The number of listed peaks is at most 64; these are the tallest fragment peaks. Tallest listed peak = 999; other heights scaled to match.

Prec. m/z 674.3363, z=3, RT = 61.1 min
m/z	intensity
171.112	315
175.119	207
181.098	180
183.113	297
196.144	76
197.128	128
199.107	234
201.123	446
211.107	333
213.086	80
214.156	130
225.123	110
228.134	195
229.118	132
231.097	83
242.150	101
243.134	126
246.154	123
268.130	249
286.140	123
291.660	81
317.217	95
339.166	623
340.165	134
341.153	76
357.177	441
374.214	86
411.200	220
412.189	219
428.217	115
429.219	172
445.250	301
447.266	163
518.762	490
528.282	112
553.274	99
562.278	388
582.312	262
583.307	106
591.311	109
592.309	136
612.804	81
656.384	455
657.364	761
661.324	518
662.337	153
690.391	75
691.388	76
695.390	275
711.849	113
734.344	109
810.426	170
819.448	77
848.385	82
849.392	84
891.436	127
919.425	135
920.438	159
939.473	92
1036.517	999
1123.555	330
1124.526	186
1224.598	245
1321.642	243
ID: EVQLETPTSPEDLHAQAR, probability 99%
PTMs: none
Theoretical neutral mass: 2019.9861 Da
Precursor mass error: +0.5 ppm
Backbone bonds with an ion: 15 of 17
Protein's organism: Cupriavidus metallidurans
Observed mass: 2019.987 Da
Assigned peaks:
171.112 int(TP-CO)
175.119 y1
181.098 int(TP-H2O)
199.107 int(TP)
201.123 a2
211.107 b2-H2O
213.086 int(ET-H2O)
214.156 int(QL-CO)
225.123 int(LE-H2O)
228.134 int(VQ)
229.118 b2
231.097 int(ET)
242.150 int(QL)
243.134 int(LE)
246.154 y2
268.130 int(PTS-H2O)
286.140 int(PTS)
291.660 y5^2+
339.166 b3-H2O
357.177 b3
374.214 y3
428.217 y4-NH3
445.250 y4
518.762 y9^2+
553.274 y10-H2O^2+
562.278 y10^2+
582.312 y5
612.804 y11^2+
661.324 y12^2+
695.390 y6
711.849 y13^2+
810.426 y7
939.473 y8
1036.517 y9
1123.555 y10
1224.598 y11
1321.642 y12

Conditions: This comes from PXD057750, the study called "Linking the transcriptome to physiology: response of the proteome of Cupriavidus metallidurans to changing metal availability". Source organism: Cupriavidus metallidurans CH34. Proteolytic enzyme: trypsin. The mass spectrometer used was Orbitrap Exploris 480, with HCD as the fragmentation method.